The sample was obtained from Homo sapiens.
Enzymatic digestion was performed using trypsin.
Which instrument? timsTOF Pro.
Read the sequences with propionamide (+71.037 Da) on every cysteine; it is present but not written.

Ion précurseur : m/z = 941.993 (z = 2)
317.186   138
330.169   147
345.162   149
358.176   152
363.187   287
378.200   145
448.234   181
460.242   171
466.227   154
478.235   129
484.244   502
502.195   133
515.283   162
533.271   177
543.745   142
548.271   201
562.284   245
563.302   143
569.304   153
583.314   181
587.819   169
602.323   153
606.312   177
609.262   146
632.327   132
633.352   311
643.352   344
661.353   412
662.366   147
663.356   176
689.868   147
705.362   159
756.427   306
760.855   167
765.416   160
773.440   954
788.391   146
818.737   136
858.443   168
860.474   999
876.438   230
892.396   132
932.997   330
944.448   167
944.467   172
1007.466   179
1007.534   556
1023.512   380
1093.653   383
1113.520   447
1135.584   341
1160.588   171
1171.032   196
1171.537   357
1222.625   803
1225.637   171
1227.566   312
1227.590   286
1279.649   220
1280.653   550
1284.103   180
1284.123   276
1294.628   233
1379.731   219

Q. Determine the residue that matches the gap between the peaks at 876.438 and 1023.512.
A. The two peaks differ by 147.074; this matches phenylalanine (F), residue mass 147.068.

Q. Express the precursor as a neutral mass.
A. 1881.971 Da, from (m/z − 1.00728) × 2.

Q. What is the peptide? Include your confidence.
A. FLATEVSQFSPSLISEK
ID confidence: confident, 99%

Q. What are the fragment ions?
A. 363.187 = y3 | 562.284 = b5 | 643.352 = b6-H2O | 661.353 = b6 | 773.440 = y7 | 858.443 = b8-H2O | 860.474 = y8 | 876.438 = b8 | 932.997 = parent-H2O++ | 1007.534 = y9 | 1023.512 = b9 | 1135.584 = y10 | 1222.625 = y11 | 1294.628 = b12

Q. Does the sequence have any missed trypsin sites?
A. None present.

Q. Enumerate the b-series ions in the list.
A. b5, b6, b8, b9 and b12.